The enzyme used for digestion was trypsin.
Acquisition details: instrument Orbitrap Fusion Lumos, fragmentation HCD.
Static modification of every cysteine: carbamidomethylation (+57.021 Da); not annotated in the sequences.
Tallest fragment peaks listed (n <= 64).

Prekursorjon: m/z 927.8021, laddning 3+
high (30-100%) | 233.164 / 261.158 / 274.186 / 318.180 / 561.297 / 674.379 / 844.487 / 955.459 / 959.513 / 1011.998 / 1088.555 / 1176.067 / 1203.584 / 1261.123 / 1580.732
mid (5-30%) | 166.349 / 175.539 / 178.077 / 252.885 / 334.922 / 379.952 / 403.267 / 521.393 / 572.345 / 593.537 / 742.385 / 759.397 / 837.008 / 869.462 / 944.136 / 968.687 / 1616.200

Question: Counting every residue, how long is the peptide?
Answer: Residues: 25.

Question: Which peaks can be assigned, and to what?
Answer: {"233.164": "a2", "261.158": "b2", "274.186": "y2", "318.180": "b3", "561.297": "y5", "674.379": "y6", "759.397": "b7", "844.487": "y8", "955.459": "y17^2", "959.513": "b9", "1011.998": "y18^2", "1088.555": "y10", "1176.067": "y21^2", "1203.584": "y11", "1261.123": "y23^2", "1580.732": "y14"}

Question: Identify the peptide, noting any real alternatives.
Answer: FLGIDNVLSNKFETDEDGLITGEVR
Match confidence: 99%
Other candidates: none